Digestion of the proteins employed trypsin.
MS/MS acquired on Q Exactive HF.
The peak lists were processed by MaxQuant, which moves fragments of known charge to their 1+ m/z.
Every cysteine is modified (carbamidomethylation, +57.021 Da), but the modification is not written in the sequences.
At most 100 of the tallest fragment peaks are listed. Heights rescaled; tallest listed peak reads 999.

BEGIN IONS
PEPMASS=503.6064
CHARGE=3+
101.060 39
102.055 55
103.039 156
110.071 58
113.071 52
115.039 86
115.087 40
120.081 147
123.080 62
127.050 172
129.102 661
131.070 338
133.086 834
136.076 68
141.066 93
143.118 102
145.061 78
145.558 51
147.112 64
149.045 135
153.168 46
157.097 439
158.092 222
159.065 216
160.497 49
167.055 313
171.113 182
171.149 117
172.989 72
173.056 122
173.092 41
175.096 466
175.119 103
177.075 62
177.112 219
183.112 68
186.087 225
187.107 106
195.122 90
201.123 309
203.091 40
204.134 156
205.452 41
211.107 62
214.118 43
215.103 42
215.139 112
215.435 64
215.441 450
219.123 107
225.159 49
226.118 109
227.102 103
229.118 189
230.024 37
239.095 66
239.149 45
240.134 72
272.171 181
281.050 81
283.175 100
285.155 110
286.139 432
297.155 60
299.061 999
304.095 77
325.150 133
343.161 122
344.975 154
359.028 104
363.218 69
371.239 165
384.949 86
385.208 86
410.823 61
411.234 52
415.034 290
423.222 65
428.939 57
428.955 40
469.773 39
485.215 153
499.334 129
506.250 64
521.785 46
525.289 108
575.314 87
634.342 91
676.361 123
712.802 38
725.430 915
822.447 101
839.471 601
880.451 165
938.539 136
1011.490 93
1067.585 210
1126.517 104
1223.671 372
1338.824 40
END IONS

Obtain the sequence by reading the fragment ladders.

Charge 3+ and m/z 503.6064 put the neutral mass of the precursor at 1507.797 Da.

Reading from the C-terminal end, the y series starts at water plus a proton (19.018):
y1 175.119: +156.101 = R
y2 272.171: +97.052 = P
y3 371.239: +99.068 = V
y4 499.334: +128.095 = K
y6 725.430: +226.096 = possibly E + P (order not shown)
y7 839.471: +114.041 = N
y8 938.539: +99.068 = V
y9 1067.585: +129.046 = E
y? 1223.671: +156.086 = possibly R, or G + V (order not shown)
Remainder from the last y ion to MH+: 285.13 = possibly E + R, or V + W (order not shown)

In the b series, reading runs from the N-terminus and begins at a proton (1.007):
b2 173.056: +172.049 = possibly D + G (order not shown)
b3 286.139: +113.083 = L/I
b4 343.161: +57.022 = G

Given the precursor mass, the b ion at 343.161 and the y ion at 1067.585 break bonds that are 99.07 apart: V

Sequence with mass gaps: <gap 172.049>LGVEVN<gap 226.096>KVPR. L = Leu or Ile.

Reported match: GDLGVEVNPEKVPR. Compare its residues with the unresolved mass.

The gap of 172.049 is GD, calculated 172.048.
The gap of 226.096 is PE, calculated 226.095.
Peptide mass: 1507.799 Da (calculated).

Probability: 99%
Labelled peaks: 102.06 -> immonium E, 145.06 -> a(2), 158.09 -> y(1)-NH3, 173.06 -> b(2), 175.12 -> y(1), 272.17 -> y(2), 286.14 -> b(3), 325.15 -> b(4)-H2O, 343.16 -> b(4), 363.22 -> y(6)++, 371.24 -> y(3), 385.21 -> int(DLGV), 411.23 -> y(7)-H2O++, 469.77 -> y(8)++, 499.33 -> y(4), 525.29 -> y(9)-H2O++, 575.31 -> y(10)-NH3++, 725.43 -> y(6), 822.45 -> y(7)-NH3, 839.47 -> y(7), 938.54 -> y(8), 1067.59 -> y(9), 1223.67 -> y(11)